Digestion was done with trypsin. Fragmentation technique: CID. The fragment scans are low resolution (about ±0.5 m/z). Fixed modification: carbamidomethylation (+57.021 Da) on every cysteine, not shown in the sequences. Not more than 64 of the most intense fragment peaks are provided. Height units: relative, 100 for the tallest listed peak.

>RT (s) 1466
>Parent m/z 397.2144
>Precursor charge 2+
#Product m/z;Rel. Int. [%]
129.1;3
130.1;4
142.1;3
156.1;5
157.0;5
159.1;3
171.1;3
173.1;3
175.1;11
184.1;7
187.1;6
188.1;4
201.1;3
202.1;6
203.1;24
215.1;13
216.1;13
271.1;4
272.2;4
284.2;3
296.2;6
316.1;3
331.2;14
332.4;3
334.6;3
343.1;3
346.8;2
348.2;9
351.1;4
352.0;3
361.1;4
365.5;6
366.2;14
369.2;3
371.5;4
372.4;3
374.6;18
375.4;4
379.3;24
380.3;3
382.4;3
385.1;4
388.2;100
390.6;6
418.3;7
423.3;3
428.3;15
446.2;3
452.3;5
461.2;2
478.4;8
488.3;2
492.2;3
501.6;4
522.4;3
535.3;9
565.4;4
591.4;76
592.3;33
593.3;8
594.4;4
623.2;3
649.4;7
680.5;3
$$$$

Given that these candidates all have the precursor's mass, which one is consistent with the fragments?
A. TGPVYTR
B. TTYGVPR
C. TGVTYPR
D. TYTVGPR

B, TTYGVPR. Ion types: b and y; matched: 3 for A, 12 for B, 5 for C and 7 for D.

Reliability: secure
Assigned peaks: y1 or a2 (175.1); b2 (203.1); y4^2 (215.1); y2 (272.2); b3-18 (348.2); b3 (366.2); precursor-18^2 (388.2); y4 (428.3); b5 (522.4); y5 (591.4); y5+i (592.3)